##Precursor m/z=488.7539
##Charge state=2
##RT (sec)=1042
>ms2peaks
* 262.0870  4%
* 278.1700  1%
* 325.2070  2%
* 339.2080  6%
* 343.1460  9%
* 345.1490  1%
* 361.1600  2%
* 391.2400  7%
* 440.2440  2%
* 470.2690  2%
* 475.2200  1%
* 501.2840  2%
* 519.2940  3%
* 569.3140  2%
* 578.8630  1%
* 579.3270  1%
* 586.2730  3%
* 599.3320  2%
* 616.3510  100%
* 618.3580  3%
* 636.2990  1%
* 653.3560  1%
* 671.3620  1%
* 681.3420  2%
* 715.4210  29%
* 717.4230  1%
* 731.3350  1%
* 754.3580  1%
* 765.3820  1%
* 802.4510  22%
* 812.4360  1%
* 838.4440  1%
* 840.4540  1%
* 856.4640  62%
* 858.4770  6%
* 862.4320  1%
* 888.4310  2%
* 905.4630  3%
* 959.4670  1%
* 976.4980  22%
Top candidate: C(pam)SVPQIMK (90%)
Modified residues: propionamide on C1; Error: +5.2 ppm; Source protein: Cytochrome b-c1 complex subunit 6 (L914_10641, W2IU60); Location: 57-64; Taxon: Phytophthora nicotianae
Identified fragments: 262.09 is b_2, 343.15 is b_3-H2O, 361.16 is b_3, 391.24 is y_3, 519.29 is y_4, 586.27 is b_5, 599.33 is y_5-NH3, 616.35 is y_5, 681.34 is b_6-H2O, 715.42 is y_6, 802.45 is y_7, 976.50 is p

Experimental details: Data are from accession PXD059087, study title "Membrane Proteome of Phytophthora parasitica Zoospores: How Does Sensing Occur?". The sample was taken from Phytophthora nicotianae. The protein sample was treated with trypsin for digestion. Note that the instrument was timsTOF Pro.